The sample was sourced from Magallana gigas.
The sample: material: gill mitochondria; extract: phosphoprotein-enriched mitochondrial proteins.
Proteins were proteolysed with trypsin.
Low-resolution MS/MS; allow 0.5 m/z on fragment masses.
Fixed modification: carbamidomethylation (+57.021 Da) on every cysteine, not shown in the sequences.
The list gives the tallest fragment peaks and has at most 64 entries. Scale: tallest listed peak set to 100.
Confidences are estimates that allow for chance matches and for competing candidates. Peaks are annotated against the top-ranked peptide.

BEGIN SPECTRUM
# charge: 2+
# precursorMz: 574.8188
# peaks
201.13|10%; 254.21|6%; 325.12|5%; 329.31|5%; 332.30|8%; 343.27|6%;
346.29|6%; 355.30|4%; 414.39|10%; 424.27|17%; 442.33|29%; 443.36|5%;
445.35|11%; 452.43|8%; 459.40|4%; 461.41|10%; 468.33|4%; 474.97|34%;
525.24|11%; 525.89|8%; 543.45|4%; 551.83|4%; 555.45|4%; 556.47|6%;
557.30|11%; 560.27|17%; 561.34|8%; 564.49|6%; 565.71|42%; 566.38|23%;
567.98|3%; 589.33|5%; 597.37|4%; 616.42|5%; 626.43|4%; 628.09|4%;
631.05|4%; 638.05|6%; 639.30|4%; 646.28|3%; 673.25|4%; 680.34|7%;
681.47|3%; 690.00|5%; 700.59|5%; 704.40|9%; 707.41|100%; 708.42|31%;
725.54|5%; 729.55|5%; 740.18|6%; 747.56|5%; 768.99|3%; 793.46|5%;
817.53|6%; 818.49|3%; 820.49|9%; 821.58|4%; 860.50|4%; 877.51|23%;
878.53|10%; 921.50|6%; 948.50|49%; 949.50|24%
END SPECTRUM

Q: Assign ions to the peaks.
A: 707.41 = y6 | 948.50 = y9 | 565.71 = precursor-H2O 2+ | 474.97 = y9 2+ | 708.42 = y6 isotope | 442.33 = b5 | 949.50 = y9 isotope | 877.51 = y8 | 424.27 = b5-H2O | 560.27 = y5 | 445.35 = y4 | 525.24 = y10 2+ | 201.13 = b2 | 878.53 = y8 isotope | 704.40 = b7 | 820.49 = y7 | 561.34 = y5 isotope | 332.30 = y3 | 254.21 = b3-H2O | 817.53 = b8 | 443.36 = b5 isotope | 329.31 = b4 | 589.33 = b6 | 821.58 = y7 isotope | 860.50 = y8-NH3 | 818.49 = b8 isotope

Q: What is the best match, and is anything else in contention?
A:
* VTAGIFDIGQK	99%

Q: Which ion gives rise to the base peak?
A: m/z 707.41 is labelled y6, which refers to the last 6 residues (FDIGQK), charge 1+.

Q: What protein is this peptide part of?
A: Uncharacterized protein (A0A8W8L3F2), residues 18 to 28; it is shared, with other genes numbering 1.

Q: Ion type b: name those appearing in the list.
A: b2, b4, b5, b6, b7 and b8.

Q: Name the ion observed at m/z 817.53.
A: That peak, m/z 817.53, is b8: the first 8 residues (VTAGIFDI), charge 1+.